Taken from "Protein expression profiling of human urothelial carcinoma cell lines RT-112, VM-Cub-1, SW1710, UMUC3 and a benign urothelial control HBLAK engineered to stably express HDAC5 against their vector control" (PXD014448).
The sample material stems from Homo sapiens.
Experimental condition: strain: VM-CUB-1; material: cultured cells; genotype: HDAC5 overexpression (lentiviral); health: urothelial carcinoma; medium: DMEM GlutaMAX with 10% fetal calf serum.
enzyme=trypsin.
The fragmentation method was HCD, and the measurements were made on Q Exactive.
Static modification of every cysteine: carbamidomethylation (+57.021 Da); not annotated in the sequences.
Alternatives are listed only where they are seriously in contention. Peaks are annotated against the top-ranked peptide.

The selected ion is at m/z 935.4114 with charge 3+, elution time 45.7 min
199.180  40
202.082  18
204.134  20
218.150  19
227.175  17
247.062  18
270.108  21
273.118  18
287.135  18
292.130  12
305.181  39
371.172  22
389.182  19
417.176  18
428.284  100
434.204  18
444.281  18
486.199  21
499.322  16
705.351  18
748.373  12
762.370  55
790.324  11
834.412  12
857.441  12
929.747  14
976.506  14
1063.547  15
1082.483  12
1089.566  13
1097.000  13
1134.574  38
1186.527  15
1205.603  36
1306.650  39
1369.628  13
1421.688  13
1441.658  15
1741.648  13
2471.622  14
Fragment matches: 204.134 -> y2 +GK; 305.181 -> y3 +T; 705.351 -> y7; 762.370 -> y8 +G; 976.506 -> y10 +TL; 1063.547 -> y11 +S; 1134.574 -> y12 +A; 1205.603 -> y13 +A; 1306.650 -> y14 +T; 287.135 -> b3 +QGT; 434.204 -> b4 +F; 857.441 -> y9-18; 1097.000 -> y21-18^2+; 270.108 -> b3-17; 417.176 -> b4-17; 790.324 -> b7-18; 929.747 -> precursor-17^3+; 273.118 -> int GSQ
Call: QGTFCVDCETYHTAASTLGSQGQTGK
Match confidence: 90%
Alternatives: nothing close
Chemical formula: C115H178N34O44S2; Mass error: -1.9 ppm; Cleavages seen: 11 of 25; Protein's organism: Homo sapiens; Observed mass: 2803.212 Da; Residues the ladder does not order: Q1-T3, C5-H12, T17-L18, S20-Q23, G25-K26